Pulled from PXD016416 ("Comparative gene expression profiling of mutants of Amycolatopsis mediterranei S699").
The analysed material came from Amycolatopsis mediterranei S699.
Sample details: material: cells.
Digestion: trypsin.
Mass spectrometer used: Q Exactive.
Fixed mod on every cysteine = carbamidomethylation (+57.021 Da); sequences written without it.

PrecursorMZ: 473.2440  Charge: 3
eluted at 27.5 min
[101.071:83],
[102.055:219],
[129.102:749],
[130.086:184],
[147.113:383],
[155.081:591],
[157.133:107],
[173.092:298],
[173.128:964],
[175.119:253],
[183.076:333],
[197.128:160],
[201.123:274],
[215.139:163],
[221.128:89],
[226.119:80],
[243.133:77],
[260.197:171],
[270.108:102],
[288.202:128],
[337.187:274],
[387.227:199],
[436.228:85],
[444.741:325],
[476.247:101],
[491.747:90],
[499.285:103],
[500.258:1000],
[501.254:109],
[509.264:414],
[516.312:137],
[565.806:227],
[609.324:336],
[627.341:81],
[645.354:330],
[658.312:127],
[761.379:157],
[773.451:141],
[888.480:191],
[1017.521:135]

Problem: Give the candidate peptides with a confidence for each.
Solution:
1. EASLEDKEQQLK (0.99)

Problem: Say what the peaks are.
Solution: imm. Q at 101.071, a1 at 102.055, y1-H2O at 129.102, y1-NH3 at 130.086, y1 at 147.113, a2 at 173.092, internal SL-CO at 173.128, b2-H2O at 183.076, internal SL at 201.123, internal LE-CO at 215.139, internal LE at 243.133, y2 at 260.197, b3-H2O at 270.108, y6++ at 387.227, y7-NH3++ at 436.228, y7++ at 444.741, y4-NH3 at 499.285, y8-H2O++ at 500.258, y8++ at 509.264, y4 at 516.312, y9++ at 565.806, y10++ at 609.324, y5-H2O at 627.341, y5 at 645.354, y6 at 773.451, y7 at 888.480, y8 at 1017.521

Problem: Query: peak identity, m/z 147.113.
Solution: m/z 147.113 corresponds to y1, i.e. the last residue (K), charge 1+.

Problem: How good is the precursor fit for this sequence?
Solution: With a calculated m/z of 473.2438, the error comes to +0.4 ppm.

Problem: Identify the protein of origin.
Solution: ATP-dependent zinc metalloprotease FtsH (ftsH, A0A9R0UDY3), residues 53 to 64.